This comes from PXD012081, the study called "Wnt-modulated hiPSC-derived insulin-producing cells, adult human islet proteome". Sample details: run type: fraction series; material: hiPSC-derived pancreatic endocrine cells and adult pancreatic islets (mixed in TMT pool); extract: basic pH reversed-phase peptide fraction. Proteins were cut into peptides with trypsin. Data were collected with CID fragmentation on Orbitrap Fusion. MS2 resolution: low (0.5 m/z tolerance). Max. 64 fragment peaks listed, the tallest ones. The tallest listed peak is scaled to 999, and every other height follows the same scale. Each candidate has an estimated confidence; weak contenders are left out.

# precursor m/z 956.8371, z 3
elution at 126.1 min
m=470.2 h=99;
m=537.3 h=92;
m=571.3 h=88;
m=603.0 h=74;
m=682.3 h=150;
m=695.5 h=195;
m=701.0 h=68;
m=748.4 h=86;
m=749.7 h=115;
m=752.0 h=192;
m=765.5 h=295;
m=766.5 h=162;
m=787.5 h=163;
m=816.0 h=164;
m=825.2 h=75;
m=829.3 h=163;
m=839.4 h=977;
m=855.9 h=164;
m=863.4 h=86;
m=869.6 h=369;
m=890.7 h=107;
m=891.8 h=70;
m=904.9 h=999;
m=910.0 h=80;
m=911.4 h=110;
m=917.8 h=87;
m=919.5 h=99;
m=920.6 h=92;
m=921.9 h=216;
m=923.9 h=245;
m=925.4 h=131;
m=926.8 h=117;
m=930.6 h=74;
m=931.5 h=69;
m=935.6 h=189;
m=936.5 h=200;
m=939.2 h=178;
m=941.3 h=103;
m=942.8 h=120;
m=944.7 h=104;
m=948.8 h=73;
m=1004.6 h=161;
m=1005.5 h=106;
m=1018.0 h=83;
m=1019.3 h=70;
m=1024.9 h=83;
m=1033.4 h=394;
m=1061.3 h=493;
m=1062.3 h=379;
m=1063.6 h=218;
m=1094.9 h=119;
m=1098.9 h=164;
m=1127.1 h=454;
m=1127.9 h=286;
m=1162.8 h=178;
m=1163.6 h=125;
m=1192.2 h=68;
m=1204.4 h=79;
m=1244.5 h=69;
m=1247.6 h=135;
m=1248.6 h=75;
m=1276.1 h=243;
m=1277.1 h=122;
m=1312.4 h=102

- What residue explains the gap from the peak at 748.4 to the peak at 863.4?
  For a gap of 115.0, the match is aspartate (D), with residue mass 115.0.

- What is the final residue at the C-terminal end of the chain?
  Lysine, written K.

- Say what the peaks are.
  748.4 = y5, 863.4 = y6, 701.0 = b8^2+, 765.5 = b9^2+, 839.4 = b10^2+, 904.9 = b11^2+, 1247.6 = b18^2+, 1061.3 = b14^2+ or y8

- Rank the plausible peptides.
  (+229.16)-K(+229.16)TGSYIYEEFMPTDGTDVK(+229.16), firm

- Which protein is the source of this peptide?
  Inositol hexakisphosphate and diphosphoinositol-pentakisphosphate kinase 1 (PPIP5K1, Q6PFW1), residues 241 to 259 (shared; other genes: 1).

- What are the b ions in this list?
  b8, b9, b10, b11 and b18.

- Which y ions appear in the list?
  y5 and y6.